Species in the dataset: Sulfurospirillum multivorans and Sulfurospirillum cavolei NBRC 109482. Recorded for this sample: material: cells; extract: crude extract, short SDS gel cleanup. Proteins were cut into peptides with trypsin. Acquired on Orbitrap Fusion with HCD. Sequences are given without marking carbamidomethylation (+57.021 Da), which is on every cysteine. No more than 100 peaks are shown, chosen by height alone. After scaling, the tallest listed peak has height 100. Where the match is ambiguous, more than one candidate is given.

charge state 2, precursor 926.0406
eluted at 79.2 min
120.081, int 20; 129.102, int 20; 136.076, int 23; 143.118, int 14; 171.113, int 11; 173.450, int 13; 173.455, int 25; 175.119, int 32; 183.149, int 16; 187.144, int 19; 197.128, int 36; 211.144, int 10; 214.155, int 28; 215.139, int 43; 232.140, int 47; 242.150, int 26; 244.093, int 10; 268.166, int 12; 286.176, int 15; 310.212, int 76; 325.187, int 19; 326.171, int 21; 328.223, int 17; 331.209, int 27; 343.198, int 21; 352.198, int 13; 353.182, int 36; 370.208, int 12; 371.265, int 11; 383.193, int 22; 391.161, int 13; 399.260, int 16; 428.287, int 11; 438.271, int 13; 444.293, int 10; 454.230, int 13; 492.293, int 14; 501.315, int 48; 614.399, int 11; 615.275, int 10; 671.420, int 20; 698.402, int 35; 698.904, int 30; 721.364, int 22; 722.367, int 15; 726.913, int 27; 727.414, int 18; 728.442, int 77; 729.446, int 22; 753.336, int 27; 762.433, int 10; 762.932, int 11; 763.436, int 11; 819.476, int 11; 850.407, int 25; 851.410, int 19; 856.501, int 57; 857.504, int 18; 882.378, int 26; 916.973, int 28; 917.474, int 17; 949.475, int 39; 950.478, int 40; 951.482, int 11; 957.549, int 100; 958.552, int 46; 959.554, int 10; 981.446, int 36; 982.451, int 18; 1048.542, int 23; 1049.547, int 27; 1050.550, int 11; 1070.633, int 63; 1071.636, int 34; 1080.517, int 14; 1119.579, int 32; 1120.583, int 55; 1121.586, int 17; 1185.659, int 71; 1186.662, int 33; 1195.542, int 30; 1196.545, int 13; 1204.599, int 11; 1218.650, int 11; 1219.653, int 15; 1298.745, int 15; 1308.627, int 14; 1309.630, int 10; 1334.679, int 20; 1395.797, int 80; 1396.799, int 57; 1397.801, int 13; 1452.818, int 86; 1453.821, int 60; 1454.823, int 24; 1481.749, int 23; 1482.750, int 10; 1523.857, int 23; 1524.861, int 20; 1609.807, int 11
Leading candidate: LTLAGPLDLTQGGIGLVGR
Conf.: 0.99
Alternative assignments: none found
Theoretical neutral mass: 1850.0625 Da
Precursor mass error: +2.2 ppm
Explained intensity: 63%
Bond coverage: 17 of 18
From protein: Diguanylate cyclase (SMUL_2148, A0AA86AMG1)
Organism: Sulfurospirillum multivorans
Observed mass: 1850.067 Da
Order not fixed by the main ion series: L1-T2
Marked peaks:
175.119	y1
232.140	y2
331.209	y3
444.293	y4
501.315	y5
614.399	y6
671.420	y7
728.442	y8
856.501	y9
957.549	y10
1070.633	y11
1185.659	y12
1298.745	y13
1395.797	y14
698.402	y14(2+)
1452.818	y15
726.913	y15(2+)
1523.857	y16
762.433	y16(2+)
215.139	b2
328.223	b3
399.260	b4
197.128	b2-H2O
310.212	b3-H2O
438.271	b5-H2O
763.436	b8-H2O
187.144	a2
371.265	a4
143.118	int GI-CO
171.113	int GI
183.149	int PL-CO
211.144	int PL
268.166	int GPL
286.176	int TLA
325.187	int LTQ-H2O
326.171	int PLD
343.198	int LTQ
383.193	int GPLD
698.904	y14(2+) isotope
727.414	y15(2+) isotope
729.446	y8 isotope
762.932	y16(2+) isotope
857.504	y9 isotope
958.552	y10 isotope
959.554	y10 2nd isotope
1071.636	y11 isotope
1186.662	y12 isotope
1396.799	y14 isotope
1397.801	y14 2nd isotope
1453.821	y15 isotope
1454.823	y15 2nd isotope
1524.861	y16 isotope
Further peaks fit a co-eluting peptide: QIQFDVAVVEGGDVFAR [z=2] - b2 242.150, b3 370.208, y4 492.293, y7 721.364, y8 850.407, y9 949.475, y10 1048.542, y11 1119.579, y12 1218.650